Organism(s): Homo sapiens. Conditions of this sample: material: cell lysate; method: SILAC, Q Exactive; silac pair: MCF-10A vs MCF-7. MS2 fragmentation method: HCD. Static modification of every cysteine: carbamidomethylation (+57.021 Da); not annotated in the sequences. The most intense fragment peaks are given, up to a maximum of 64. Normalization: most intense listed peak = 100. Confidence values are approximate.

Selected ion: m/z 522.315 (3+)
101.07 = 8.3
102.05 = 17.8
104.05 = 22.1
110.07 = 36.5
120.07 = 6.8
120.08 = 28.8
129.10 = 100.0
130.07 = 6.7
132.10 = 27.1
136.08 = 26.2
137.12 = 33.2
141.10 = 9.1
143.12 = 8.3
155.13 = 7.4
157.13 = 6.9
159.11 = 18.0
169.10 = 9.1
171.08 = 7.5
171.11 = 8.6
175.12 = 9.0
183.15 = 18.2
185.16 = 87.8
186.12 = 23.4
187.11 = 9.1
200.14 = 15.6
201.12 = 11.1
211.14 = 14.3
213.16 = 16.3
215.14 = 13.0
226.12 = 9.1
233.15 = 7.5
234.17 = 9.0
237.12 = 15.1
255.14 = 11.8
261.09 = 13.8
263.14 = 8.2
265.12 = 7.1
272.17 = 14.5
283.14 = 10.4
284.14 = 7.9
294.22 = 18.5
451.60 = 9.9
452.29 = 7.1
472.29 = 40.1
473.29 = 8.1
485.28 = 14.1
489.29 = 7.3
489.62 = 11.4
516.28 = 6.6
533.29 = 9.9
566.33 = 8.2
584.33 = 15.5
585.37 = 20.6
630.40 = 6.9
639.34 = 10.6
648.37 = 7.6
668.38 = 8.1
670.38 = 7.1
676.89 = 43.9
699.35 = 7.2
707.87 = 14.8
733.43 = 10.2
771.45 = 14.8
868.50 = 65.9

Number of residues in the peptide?
Residues: 14.

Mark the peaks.
y1	175.12
y2	272.17
y4	472.29
y5	585.37
y6	771.45
y7	868.50
y10++	584.33
y11++	648.37
y12++	676.89
y12+++	451.60
y13++	733.43
y13+++	489.29
b2	213.16
y2-NH3	255.14
y12-NH3++	668.38
a2	185.16
y13+++ iso1	489.62

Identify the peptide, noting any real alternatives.
VIGKGNKPWISLPR (0.99)